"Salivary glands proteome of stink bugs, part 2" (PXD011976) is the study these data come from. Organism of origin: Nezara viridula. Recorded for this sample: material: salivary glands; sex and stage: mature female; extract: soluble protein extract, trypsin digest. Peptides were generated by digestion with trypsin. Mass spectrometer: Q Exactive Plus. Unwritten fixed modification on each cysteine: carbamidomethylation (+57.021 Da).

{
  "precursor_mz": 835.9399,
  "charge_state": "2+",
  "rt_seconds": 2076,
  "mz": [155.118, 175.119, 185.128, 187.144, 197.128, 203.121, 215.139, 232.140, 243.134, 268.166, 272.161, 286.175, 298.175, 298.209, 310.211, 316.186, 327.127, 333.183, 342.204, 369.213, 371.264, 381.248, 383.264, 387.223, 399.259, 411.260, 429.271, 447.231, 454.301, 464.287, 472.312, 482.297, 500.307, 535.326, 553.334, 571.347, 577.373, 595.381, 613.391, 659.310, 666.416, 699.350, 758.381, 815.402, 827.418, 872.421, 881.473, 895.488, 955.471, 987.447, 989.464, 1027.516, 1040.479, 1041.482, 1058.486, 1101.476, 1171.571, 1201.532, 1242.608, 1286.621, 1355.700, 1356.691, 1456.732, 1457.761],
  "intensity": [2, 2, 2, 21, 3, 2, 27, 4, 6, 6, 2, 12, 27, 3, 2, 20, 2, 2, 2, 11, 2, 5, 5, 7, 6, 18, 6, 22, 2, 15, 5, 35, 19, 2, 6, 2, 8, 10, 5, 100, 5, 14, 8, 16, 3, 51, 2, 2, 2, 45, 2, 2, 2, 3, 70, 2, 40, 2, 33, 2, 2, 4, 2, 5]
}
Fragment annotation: 175.119: y1, 185.128: internal-IA, 187.144: a2, 197.128: b2-18, 215.139: b2, 232.140: y2, 268.166: internal-TIA-18, 286.175: internal-TIA, 298.175: b3-18, 316.186: b3, 327.127: internal-PDN, 399.259: internal-LTIA, 411.260: b4-18, 429.271: b4, 447.231: y4, 472.312: a5, 482.297: b5-18, 500.307: b5, 595.381: b6-18, 613.391: b6, 659.310: y6, 666.416: b7-18, 758.381: y7, 815.402: y8, 827.418: precursor-17^2, 872.421: y9, 895.488: b10-18, 987.447: y10, 1040.479: y11-18, 1041.482: y11-18 M+1, 1058.486: y11, 1171.571: y12, 1242.608: y13, 1355.700: y14, 1456.732: y15
Top candidate: TLTIAIADGGVPDNTGR
Probability correct: 0.99
Next best: -
Modified residues: none
Matched intensity: 84%
Backbone bonds with an ion: 13 of 16
Protein: Alanine--tRNA ligase (NEZAVI_LOCUS494, A0A9P0DY89)
Protein positions: 301-317
Protein's organism: Nezara viridula
Measured neutral mass: 1669.865 Da
Order taken from the database: T1-L2, P12-D13, N14-T15